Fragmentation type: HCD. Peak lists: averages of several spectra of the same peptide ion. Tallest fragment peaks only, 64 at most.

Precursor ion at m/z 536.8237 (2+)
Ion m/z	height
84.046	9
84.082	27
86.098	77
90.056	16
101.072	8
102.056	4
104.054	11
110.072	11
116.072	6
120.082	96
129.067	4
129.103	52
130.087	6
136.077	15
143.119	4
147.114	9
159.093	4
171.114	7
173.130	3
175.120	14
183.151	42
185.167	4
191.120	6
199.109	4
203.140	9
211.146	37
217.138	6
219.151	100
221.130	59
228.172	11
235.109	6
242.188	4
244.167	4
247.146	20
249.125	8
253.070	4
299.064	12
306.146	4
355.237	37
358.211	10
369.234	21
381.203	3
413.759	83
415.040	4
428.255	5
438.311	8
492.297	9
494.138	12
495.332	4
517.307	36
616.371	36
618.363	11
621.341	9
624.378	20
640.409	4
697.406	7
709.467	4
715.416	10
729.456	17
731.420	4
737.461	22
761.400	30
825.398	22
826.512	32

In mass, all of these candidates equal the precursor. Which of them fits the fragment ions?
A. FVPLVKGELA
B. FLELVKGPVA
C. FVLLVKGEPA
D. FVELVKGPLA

Candidate A: FVPLVKGELA.

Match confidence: 99%
Fragment ions:
a2	219.151
immonium F	120.082
y8 2+	413.759
immonium L/I	86.098
internal PL-CO	183.151
internal PL	211.146
y6	616.371
y5	517.307
y8	826.512
immonium K-NH3	84.082
b2	247.146
internal PLVKGE	624.378
y7	729.456
y1	90.056
internal VK	228.172
immonium E-H2O	84.046
y2	203.140
internal PLVK	438.311
internal KGEL	428.255
immonium E	102.056
internal PLVKG	495.332